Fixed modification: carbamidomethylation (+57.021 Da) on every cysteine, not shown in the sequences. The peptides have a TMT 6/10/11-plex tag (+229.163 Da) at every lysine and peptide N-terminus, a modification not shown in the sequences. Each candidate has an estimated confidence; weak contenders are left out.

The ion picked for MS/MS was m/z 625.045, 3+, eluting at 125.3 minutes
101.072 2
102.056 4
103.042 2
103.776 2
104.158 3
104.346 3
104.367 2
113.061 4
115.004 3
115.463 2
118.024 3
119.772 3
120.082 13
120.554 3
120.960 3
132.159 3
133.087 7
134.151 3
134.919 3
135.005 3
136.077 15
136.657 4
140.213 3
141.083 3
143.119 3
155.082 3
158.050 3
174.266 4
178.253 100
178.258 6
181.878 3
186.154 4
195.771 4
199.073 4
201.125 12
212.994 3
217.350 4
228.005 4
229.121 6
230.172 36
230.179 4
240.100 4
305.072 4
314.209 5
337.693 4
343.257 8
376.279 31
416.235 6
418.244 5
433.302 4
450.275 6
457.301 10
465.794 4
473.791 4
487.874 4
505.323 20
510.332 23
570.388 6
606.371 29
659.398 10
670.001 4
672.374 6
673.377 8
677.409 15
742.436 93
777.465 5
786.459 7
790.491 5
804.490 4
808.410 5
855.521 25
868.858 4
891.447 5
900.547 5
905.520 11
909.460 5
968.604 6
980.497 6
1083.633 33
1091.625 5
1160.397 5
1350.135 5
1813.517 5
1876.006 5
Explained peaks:
376.28: y1
505.32: y2
606.37: y3
677.41: y4
790.49: y5
905.52: y6
343.26: b1
457.30: b2
570.39: b3
742.44: b5
855.52: b6
968.60: b7
1083.63: b8
659.40: y4-H2O
102.06: immonium E
230.17: cleaved tag
Sequence: INIGDILDLATEK
ID confidence: 99%
PTMs: only the fixed ones
Bonds covered: 11 of 12
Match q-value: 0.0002
Measured neutral mass: 1872.113 Da

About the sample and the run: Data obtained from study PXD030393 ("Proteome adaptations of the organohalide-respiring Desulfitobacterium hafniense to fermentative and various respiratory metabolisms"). Organism(s): Desulfitobacterium hafniense DCB-2. Conditions of this sample: strain: DCB-2; material: cells; extract: OFF-Gel peptide fraction; fraction: 01. Protease used: trypsin. The mass spectrometer used was Orbitrap Fusion Lumos, with HCD as the fragmentation method.